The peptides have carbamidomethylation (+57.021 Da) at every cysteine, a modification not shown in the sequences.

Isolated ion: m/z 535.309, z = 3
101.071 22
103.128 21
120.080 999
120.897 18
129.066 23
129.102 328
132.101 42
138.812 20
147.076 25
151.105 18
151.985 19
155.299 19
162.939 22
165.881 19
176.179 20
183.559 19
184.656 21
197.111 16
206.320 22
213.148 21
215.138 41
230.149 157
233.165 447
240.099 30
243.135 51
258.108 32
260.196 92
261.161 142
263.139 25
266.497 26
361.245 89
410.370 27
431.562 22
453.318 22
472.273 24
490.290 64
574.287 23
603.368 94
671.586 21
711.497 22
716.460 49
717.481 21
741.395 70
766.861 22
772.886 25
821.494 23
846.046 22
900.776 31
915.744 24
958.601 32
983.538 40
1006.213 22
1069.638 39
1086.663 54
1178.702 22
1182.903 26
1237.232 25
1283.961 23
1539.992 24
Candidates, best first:
1. FLEQQNKLLETKL (probable, 90%)
Mods: none | Elemental formula: C73H122N18O22 | Calculated monoisotopic mass: 1602.8981 Da | Intensity explained: 68% | Bonds covered: 9 of 12 | Observed mass: 1602.905 Da | Stretches of unproven order: F1-L2, E3-Q4, N6-K7
Matched peaks: imm(Q) (101.071), imm(F) (120.080), y_1 (132.101), internal LE-CO (215.138), internal TK (230.149), a_2 (233.165), internal EQ-H2O (240.099), internal LE (243.135), internal EQ (258.108), y_2 (260.196), b_2 (261.161), y_3 (361.245), y_4-H2O (472.273), y_4 (490.290), y_5 (603.368), y_6 (716.460), y_8 (958.601), b_8-H2O (983.538), y_9-NH3 (1069.638), y_9 (1086.663)

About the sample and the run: Sample organism: Homo sapiens. Note that fragmentation was by HCD.